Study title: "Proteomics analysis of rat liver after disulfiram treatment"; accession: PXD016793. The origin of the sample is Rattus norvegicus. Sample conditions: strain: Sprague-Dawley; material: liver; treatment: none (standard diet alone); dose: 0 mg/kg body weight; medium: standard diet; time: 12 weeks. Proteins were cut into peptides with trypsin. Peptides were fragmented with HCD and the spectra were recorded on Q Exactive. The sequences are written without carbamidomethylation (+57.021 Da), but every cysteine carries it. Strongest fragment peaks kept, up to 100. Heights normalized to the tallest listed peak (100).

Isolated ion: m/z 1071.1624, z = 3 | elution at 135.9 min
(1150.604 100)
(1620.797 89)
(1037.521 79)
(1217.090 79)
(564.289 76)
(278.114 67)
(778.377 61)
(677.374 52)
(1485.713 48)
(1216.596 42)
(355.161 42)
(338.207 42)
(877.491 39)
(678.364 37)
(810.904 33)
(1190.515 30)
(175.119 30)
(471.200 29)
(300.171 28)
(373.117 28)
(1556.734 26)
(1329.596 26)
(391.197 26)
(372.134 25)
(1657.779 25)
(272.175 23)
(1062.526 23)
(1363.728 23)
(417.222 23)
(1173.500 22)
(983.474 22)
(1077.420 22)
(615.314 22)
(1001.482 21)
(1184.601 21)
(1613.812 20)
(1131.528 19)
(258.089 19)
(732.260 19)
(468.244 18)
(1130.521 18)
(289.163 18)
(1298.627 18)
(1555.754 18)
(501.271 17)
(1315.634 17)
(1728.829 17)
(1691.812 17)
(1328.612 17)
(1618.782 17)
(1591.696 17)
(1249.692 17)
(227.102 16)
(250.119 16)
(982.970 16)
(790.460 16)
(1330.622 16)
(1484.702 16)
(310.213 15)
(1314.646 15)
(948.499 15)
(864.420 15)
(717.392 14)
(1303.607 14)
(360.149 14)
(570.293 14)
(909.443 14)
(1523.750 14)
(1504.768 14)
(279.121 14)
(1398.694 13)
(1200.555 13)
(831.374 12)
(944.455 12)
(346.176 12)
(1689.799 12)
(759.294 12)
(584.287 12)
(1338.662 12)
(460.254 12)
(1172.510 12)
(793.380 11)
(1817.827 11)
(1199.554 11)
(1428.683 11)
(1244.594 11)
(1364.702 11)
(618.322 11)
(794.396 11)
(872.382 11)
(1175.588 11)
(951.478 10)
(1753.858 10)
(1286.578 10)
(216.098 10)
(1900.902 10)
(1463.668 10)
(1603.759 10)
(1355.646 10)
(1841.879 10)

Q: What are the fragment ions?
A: 175.119: y1; 216.098: b2; 289.163: y2; 346.176: internal PTF; 360.149: b4; 372.134: internal PCN; 373.117: internal PCD; 417.222: y3; 471.200: internal PCNV; 564.289: y4; 584.287: internal PCNVI; 677.374: y5; 732.260: b7; 790.460: y6; 810.904: y13²⁺; 877.491: y7; 1037.521: y8; 1077.420: b10; 1150.604: y9; 1172.510: b11-H2O; 1173.500: b11-NH3; 1190.515: b11; 1286.578: b12-NH3; 1303.607: b12; 1363.728: y11; 1523.750: y12; 1591.696: b15; 1603.759: y13-NH3; 1620.797: y13

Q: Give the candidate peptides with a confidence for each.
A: TNGSPCDPTFILGCAPCNVICSIIFQNR, almost certain, 99%

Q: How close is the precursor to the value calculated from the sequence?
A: Compared with the calculated m/z (1071.1646), the error amounts to -2.0 ppm.

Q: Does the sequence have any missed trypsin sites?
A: No.